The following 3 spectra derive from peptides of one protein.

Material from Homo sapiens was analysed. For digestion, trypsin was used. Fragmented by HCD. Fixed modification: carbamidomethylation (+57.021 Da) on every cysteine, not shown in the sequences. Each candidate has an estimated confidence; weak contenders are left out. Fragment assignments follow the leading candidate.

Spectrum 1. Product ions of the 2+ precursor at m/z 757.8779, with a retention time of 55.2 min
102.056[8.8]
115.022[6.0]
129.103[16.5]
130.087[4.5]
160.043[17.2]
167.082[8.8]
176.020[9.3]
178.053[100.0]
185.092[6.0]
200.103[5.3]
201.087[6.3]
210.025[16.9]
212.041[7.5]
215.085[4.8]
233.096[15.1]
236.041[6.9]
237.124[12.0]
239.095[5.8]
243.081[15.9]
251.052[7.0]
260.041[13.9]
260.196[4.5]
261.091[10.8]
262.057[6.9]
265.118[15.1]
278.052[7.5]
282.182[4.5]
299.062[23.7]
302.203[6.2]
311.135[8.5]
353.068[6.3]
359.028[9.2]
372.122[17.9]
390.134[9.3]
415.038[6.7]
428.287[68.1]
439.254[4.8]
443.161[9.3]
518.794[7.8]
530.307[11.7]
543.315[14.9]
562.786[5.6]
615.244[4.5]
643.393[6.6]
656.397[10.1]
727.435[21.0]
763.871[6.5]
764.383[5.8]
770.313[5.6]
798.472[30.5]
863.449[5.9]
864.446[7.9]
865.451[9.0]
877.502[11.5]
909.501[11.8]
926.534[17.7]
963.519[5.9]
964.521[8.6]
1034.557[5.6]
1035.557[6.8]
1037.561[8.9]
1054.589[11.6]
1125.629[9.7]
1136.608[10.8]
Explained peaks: 102.056 is a1, 129.103 is y1-H2O, 130.087 is y1-NH3, 200.103 is internal-AQ, 201.087 is internal-EA, 233.096 is a2, 243.081 is b2-H2O, 260.196 is y2, 261.091 is b2, 282.182 is internal-PAL, 372.122 is b3-H2O, 390.134 is b3, 428.287 is y4, 443.161 is b4-H2O, 518.794 is y10-H2O++, 543.315 is y5, 656.397 is y6, 727.435 is y7, 770.313 is b7-H2O, 798.472 is y8, 909.501 is y9-NH3, 926.534 is y9, 1037.561 is y10-NH3, 1054.589 is y10, 1125.629 is y11
Candidate sequences:
1) EMEAQQAALDPALK | 99%

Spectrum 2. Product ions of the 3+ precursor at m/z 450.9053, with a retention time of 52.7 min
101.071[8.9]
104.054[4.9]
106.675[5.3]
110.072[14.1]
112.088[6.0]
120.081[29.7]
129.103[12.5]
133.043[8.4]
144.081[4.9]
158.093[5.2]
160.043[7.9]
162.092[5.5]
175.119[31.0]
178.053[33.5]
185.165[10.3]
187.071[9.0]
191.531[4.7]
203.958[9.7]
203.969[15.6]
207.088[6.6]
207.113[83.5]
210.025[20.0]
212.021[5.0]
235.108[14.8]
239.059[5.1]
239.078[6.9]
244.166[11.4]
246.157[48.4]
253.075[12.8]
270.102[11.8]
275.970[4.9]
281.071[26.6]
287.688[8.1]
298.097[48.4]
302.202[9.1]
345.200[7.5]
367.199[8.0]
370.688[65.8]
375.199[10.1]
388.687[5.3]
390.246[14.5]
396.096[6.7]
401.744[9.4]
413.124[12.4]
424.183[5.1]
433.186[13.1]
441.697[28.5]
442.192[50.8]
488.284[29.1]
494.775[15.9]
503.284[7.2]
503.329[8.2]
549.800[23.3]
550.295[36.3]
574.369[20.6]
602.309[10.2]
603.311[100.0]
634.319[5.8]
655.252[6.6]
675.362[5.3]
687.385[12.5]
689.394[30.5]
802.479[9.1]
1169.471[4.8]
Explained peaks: 101.071 is immonium Q, 112.088 is immonium R-NH3, 120.081 is immonium F, 158.093 is y1-NH3, 175.119 is y1, 207.113 is a2, 235.108 is b2, 287.688 is y5++, 345.200 is y6++, 390.246 is y3, 401.744 is y7++, 494.775 is y9++, 503.329 is y4, 549.800 is y10-H2O++, 550.295 is y10-NH3++, 574.369 is y5, 689.394 is y6, 802.479 is y7
Candidate sequences:
1) SFQGEIDALSKR | 99%

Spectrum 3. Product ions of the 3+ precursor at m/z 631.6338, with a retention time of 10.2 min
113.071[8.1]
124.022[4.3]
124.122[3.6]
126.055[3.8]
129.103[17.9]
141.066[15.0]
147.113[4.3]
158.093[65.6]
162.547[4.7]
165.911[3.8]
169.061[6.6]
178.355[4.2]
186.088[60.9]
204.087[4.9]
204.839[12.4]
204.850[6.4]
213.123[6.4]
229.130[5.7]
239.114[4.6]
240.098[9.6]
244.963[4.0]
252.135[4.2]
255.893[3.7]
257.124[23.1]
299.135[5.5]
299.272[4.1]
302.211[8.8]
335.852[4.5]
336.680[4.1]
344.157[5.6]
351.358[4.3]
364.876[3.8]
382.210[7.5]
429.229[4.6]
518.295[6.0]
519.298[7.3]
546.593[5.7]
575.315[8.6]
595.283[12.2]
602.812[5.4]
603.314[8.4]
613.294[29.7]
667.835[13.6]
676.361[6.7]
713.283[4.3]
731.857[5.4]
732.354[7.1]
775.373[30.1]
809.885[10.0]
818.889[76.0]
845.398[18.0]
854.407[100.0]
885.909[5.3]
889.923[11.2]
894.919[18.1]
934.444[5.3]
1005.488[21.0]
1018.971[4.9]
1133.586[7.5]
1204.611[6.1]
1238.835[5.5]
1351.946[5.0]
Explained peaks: 129.103 is y1-H2O, 147.113 is y1, 158.093 is a2, 169.061 is b2-NH3, 186.088 is b2, 229.130 is a3, 239.114 is b3-H2O, 240.098 is b3-NH3, 257.124 is b3, 344.157 is b4, 518.295 is y5, 575.315 is y6, 602.812 is y12++, 676.361 is y7, 731.857 is y14++, 732.354 is y14++ isotope, 775.373 is y15++, 809.885 is y16-H2O++, 818.889 is y16++, 845.398 is y17-H2O++, 854.407 is y17++, 889.923 is y18++, 934.444 is y9, 1005.488 is y10, 1133.586 is y11, 1204.611 is y12
Candidate sequences:
1) NAASSEEAKAEETGGGKEK | 99%

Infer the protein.
Homeobox protein cut-like 1 (CUX1, P39880).